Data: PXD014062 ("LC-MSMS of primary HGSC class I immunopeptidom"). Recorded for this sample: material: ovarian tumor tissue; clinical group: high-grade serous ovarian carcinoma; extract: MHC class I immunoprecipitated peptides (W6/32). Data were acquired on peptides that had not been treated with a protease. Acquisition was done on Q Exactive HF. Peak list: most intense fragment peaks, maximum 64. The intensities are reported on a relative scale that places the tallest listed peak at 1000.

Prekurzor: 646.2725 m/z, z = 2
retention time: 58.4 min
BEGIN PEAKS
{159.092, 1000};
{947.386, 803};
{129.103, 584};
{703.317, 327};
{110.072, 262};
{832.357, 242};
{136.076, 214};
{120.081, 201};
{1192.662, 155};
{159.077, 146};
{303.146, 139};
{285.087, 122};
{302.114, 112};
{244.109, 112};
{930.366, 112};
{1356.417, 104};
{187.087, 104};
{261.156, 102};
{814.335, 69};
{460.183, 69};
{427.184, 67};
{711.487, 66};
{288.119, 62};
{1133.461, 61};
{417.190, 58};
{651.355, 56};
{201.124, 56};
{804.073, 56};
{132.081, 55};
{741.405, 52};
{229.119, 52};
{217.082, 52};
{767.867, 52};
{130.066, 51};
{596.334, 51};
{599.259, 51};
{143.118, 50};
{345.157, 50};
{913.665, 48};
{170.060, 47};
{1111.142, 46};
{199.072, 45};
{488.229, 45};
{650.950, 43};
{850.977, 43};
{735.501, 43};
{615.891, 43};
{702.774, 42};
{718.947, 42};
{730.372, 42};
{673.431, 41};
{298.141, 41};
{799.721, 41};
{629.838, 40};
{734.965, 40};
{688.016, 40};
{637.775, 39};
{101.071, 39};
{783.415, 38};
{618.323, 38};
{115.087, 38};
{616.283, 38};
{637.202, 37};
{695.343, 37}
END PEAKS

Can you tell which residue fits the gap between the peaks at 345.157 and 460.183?
The spacing of 115.026 matches aspartate (D), whose residue mass is 115.027.

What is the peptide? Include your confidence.
TGWDESQANHF (confidence 0.99)

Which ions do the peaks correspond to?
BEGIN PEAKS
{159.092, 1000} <Imm-W>;
{947.386, 803} <y8>;
{129.103, 584} <unassigned>;
{703.317, 327} <y6>;
{110.072, 262} <Imm-H>;
{832.357, 242} <y7>;
{136.076, 214} <unassigned>;
{120.081, 201} <Imm-F>;
{1192.662, 155} <unassigned>;
{159.077, 146} <b2>;
{303.146, 139} <y2>;
{285.087, 122} <unassigned>;
{302.114, 112} <int. WD>;
{244.109, 112} <int. GW>;
{930.366, 112} <y8-NH3>;
{1356.417, 104} <unassigned>;
{187.087, 104} <unassigned>;
{261.156, 102} <unassigned>;
{814.335, 69} <unassigned>;
{460.183, 69} <b4>;
{427.184, 67} <unassigned>;
{711.487, 66} <unassigned>;
{288.119, 62} <unassigned>;
{1133.461, 61} <y9>;
{417.190, 58} <y3>;
{651.355, 56} <unassigned>;
{201.124, 56} <unassigned>;
{804.073, 56} <unassigned>;
{132.081, 55} <unassigned>;
{741.405, 52} <unassigned>;
{229.119, 52} <unassigned>;
{217.082, 52} <int. ES>;
{767.867, 52} <unassigned>;
{130.066, 51} <unassigned>;
{596.334, 51} <unassigned>;
{599.259, 51} <y5-NH3>;
{143.118, 50} <unassigned>;
{345.157, 50} <b3>;
{913.665, 48} <unassigned>;
{170.060, 47} <unassigned>;
{1111.142, 46} <unassigned>;
{199.072, 45} <int. ES-H2O>;
{488.229, 45} <y4>;
{650.950, 43} <unassigned>;
{850.977, 43} <unassigned>;
{735.501, 43} <unassigned>;
{615.891, 43} <unassigned>;
{702.774, 42} <unassigned>;
{718.947, 42} <unassigned>;
{730.372, 42} <unassigned>;
{673.431, 41} <unassigned>;
{298.141, 41} <unassigned>;
{799.721, 41} <unassigned>;
{629.838, 40} <unassigned>;
{734.965, 40} <unassigned>;
{688.016, 40} <unassigned>;
{637.775, 39} <unassigned>;
{101.071, 39} <Imm-Q>;
{783.415, 38} <unassigned>;
{618.323, 38} <unassigned>;
{115.087, 38} <unassigned>;
{616.283, 38} <y5>;
{637.202, 37} <unassigned>;
{695.343, 37} <unassigned>
END PEAKS

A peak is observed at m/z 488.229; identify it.
m/z 488.229 is y4: the last 4 residues (ANHF), charge 1+.

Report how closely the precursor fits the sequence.
theoretical_mz=646.2705; error=+3.0 ppm.

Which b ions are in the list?
b2, b3 and b4.